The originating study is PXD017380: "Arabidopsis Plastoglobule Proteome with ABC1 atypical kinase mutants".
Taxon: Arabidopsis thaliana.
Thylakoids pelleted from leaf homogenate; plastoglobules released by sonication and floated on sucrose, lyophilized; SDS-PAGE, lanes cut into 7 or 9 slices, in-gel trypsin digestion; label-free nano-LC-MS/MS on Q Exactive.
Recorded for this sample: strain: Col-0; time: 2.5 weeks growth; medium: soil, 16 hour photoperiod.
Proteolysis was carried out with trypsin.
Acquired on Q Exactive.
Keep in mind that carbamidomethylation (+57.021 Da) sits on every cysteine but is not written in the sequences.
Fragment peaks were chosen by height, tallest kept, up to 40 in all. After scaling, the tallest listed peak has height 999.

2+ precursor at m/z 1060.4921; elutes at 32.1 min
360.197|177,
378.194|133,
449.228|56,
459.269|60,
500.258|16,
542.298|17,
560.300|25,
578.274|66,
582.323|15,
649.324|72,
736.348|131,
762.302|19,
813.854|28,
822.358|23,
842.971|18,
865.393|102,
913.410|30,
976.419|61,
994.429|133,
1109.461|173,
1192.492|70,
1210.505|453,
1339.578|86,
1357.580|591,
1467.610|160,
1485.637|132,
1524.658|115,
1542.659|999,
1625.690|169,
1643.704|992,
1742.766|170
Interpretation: LYTVTGQFTDEESAEQSSK - 99%
Mods: none
Theoretical neutral mass: 2118.9593 Da
Bond coverage: 12 of 18
From protein: PsbP domain-containing protein 3, chloroplastic (PPD3, Q9S720)
Residues: 218-236
Taxon: Arabidopsis thaliana
Peak labels: b3-H2O at 360.20; b5-H2O at 560.30; y5 at 578.27; y6 at 649.32; y7 at 736.35; y15-NH3 2+ at 813.85; y15 2+ at 822.36; y8 at 865.39; y17-H2O 2+ at 913.41; y9-H2O at 976.42; y9 at 994.43; y10 at 1109.46; y11-H2O at 1192.49; y11 at 1210.51; y12-H2O at 1339.58; y12 at 1357.58; y13-H2O at 1467.61; y13 at 1485.64; y14 at 1542.66; y15-H2O at 1625.69; y15 at 1643.70; y16 at 1742.77